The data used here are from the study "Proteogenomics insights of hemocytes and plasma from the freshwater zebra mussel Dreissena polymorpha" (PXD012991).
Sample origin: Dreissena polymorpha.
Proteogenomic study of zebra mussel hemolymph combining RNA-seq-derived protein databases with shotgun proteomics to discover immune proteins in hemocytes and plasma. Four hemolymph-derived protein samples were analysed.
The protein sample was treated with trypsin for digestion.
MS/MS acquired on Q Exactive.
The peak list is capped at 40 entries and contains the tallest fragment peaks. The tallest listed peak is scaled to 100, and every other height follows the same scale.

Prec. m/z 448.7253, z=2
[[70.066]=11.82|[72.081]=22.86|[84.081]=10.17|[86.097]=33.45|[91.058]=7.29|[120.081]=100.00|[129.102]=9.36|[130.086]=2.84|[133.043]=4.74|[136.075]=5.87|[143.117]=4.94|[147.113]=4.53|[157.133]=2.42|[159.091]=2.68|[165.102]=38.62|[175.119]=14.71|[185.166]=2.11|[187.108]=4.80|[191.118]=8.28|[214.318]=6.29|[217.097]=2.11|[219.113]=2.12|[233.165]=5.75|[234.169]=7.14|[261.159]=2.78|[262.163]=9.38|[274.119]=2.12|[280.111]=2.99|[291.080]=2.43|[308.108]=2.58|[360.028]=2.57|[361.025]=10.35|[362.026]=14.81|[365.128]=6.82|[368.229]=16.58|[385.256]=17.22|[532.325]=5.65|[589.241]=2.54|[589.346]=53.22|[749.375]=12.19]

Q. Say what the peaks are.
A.
m/z 175.119: y1
m/z 385.256: y3
m/z 532.325: y4
m/z 589.346: y5
m/z 749.375: y6
m/z 308.108: b2
m/z 365.128: b3
m/z 368.229: y3-NH3
m/z 280.111: a2
m/z 70.066: immonium P
m/z 86.097: immonium L/I
m/z 120.081: immonium F
m/z 133.043: immonium C(cam)

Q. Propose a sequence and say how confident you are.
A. FC(cam)GFPLR
ID confidence: firm, 99%
Also possible: -

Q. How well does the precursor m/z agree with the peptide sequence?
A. Referenced to the computed m/z of 448.7260, the error is -1.6 ppm.

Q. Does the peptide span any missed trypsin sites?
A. Missed cleavages: none.